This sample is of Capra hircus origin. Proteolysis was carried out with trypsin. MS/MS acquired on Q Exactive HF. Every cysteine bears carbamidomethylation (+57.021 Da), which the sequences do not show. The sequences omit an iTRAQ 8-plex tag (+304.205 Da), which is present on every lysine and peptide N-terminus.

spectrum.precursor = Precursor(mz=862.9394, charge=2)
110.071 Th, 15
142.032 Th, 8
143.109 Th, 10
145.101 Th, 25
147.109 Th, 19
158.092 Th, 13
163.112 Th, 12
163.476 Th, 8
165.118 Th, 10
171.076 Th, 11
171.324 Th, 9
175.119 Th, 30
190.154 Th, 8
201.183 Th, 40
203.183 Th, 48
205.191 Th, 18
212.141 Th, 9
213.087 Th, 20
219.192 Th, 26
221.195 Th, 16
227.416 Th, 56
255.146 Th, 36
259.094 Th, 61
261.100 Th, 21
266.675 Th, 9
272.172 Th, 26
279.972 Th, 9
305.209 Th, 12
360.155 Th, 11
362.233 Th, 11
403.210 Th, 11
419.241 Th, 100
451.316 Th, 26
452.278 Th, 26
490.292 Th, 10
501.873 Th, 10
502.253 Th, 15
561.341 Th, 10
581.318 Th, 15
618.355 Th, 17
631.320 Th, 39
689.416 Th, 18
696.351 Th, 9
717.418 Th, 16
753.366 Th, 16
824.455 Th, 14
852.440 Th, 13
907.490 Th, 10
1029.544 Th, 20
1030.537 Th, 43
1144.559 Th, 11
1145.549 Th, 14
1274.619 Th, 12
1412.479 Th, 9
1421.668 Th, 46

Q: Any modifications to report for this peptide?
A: The answer is no.

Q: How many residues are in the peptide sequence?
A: 12 residues.

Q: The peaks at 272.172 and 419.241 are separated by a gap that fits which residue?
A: Here the gap is 147.069, a match for phenylalanine (F) with its residue mass of 147.068.

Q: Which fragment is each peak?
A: 175.119 y1 +R | 272.172 y2 +P | 419.241 y3 +F | 631.320 y5 +PD | 1029.544 y9 | 1144.559 y10 +D | 452.278 b1 +F | 581.318 b2 +E | 696.351 b3 +D | 753.366 b4 +G | 852.440 b5 +V | 158.092 y1-NH3 | 255.146 y2-NH3 | 360.155 int PDF

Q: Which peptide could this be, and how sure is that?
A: {"FEDGVLEPDFPR": "99%"}